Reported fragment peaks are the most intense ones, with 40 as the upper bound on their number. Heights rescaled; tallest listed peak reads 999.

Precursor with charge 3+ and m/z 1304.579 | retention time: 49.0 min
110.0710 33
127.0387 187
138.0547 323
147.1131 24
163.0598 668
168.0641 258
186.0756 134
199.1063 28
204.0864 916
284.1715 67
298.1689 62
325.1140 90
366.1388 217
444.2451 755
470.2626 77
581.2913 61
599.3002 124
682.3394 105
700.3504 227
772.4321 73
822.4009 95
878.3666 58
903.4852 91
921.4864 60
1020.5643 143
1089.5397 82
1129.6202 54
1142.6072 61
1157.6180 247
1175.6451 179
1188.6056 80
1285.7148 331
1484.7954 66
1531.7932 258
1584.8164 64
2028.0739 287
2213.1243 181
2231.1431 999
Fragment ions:
m/z 138.0547: oxonium HexNAc fragment
m/z 147.1131: y1
m/z 168.0641: oxonium HexNAc-2H2O
m/z 186.0756: oxonium HexNAc-H2O
m/z 199.1063: b2
m/z 204.0864: oxonium HexNAc
m/z 366.1388: oxonium HexHexNAc
m/z 444.2451: y4
m/z 470.2626: b5
m/z 581.2913: b6-H2O
m/z 599.3002: b6
m/z 682.3394: b7-H2O
m/z 700.3504: b7
m/z 772.4321: y7
m/z 1142.6072: b11
m/z 1584.8164: b15
m/z 2028.0739: Y0
m/z 2231.1431: Y1
Proposed sequence: TPSIAETPFVVNNTIPAEK, glycosylated (about 1882 Da of glycan, composition uncertain), taking the precursor as the M+2 isotope peak
Posterior probability: 0.90
Precursor neutral mass: 3910.715 Da

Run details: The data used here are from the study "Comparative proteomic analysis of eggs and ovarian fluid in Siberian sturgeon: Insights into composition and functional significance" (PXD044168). Taxonomy: Acipenser baerii. Peptides were generated by digestion with trypsin. The spectra were recorded on Orbitrap Exploris 480.